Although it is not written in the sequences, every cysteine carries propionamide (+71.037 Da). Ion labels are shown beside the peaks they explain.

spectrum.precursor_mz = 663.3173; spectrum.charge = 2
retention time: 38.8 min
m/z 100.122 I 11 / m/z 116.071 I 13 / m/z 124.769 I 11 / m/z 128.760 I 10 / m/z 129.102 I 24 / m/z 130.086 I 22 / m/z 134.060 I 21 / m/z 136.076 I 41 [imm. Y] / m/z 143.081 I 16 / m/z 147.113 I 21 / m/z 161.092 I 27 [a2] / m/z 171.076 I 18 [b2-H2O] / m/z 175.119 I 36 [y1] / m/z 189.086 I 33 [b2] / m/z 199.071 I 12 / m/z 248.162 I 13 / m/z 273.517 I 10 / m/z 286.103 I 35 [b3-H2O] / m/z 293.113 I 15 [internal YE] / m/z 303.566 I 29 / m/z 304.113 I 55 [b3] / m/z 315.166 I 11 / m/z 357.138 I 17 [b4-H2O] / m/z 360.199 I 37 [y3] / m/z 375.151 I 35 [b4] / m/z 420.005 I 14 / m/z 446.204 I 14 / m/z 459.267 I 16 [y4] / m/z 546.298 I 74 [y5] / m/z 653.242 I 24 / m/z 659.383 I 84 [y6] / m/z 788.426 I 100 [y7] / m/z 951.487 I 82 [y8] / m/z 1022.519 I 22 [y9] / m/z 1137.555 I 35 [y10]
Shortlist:
1. STDAYELSVANR (99%)
Monoisotopic mass: 1324.6259 Da
Cleavages seen: 9 of 11
Order not shown by the fragments: S1-T2, A10-N11

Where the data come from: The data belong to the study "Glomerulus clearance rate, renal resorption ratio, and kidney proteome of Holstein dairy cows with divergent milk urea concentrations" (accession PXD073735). Source species: Bos taurus. Peptides were produced with trypsin as the protease. Instrument of acquisition: Q Exactive HF.